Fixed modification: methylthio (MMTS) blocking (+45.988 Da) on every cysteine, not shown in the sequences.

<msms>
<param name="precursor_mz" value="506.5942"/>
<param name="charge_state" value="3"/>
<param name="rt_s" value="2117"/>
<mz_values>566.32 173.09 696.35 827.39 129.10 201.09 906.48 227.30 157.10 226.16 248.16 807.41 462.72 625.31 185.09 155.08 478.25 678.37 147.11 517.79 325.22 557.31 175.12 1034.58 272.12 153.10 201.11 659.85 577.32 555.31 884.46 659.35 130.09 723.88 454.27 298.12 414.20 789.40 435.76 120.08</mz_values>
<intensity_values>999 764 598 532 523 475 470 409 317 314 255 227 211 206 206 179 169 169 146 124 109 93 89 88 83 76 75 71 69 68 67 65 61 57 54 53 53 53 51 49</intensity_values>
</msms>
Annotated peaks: [(147.11, "y1"), (248.16, "y2"), (478.25, "y4"), (577.32, "y5"), (678.37, "y6"), (807.41, "y7"), (906.48, "y8"), (1034.58, "y9"), (517.79, "y9++"), (566.32, "y10++"), (659.35, "y12++"), (201.09, "b2"), (272.12, "b3"), (129.10, "y1-H2O"), (130.09, "y1-NH3"), (789.40, "y7-H2O"), (557.31, "y10-H2O++"), (462.72, "b9-NH3++"), (173.09, "a2"), (226.16, "int(PK)"), (325.22, "int(PKV)"), (454.27, "int(PKVE)"), (555.31, "int(PKVET)"), (659.85, "y12++ M+1")]
Shortlist:
1. AEADPKVETVTETK	confident
Chemical formula: C64H108N16O26; Calculated monoisotopic mass: 1516.7621 Da; Mass error: -0.9 ppm; Share of listed intensity explained: 65%; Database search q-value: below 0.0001; Order taken from the database: A1-E2, T11-E12

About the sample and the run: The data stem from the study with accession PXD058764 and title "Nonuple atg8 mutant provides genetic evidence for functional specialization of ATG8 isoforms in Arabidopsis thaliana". Species: Arabidopsis thaliana. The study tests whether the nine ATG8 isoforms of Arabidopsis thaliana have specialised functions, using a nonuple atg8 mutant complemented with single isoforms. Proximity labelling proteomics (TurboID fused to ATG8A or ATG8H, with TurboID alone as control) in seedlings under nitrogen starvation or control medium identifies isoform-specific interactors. Experimental condition: strain: Col-0; material: seedlings, 7-day-old; extract: streptavidin pull-down of biotinylated proteins, on-bead trypsin digest. The sample was digested using trypsin. The measurements used Orbitrap Exploris 480 as the mass spectrometer and HCD for fragmentation.